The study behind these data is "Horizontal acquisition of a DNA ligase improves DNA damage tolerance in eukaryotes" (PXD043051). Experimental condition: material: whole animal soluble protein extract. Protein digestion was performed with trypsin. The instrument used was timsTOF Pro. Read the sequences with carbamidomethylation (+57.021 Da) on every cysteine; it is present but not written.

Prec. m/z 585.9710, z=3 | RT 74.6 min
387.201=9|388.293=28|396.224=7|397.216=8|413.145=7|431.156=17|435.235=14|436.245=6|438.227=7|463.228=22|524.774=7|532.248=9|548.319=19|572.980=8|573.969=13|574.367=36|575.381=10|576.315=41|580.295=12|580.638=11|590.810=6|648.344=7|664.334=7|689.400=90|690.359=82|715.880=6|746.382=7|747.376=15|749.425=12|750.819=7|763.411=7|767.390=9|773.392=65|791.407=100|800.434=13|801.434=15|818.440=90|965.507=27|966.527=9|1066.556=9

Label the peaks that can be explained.
388.293 y3 +LKK; 574.367 y4 +W; 689.400 y5 +D; 818.440 y6 +E; 965.507 y7 +F; 1066.556 y8 +T; 590.810 y9²⁺ +N; 715.880 y11²⁺ +HL; 463.228 b4; 576.315 b5 +L; 690.359 b6 +N; 791.407 b7 +T; 800.434 y6-H2O; 524.774 y8-H2O²⁺; 773.392 b7-H2O; 387.201 b7-H2O²⁺; 435.235 a4; 548.319 a5; 763.411 a7; 580.295 parent-NH3³⁺; 413.145 internal EDW-H2O; 431.156 internal EDW

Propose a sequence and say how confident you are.
(-17.03)-QLTHLNTFEDWLKK (0.99)

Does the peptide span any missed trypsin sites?
1, on the C-terminal side of K13.

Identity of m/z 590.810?
The peak at m/z 590.810 is assigned to y9²⁺, which represents the last 9 residues (NTFEDWLKK), charge 2+.

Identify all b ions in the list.
b4, b5, b6 and b7.

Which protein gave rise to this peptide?
NmrA-like family domain-containing protein 1 (EDS130_LOCUS29294, A0A814K5K7, Adineta ricciae), residues 287 to 300; number of other genes with the same peptide: 3.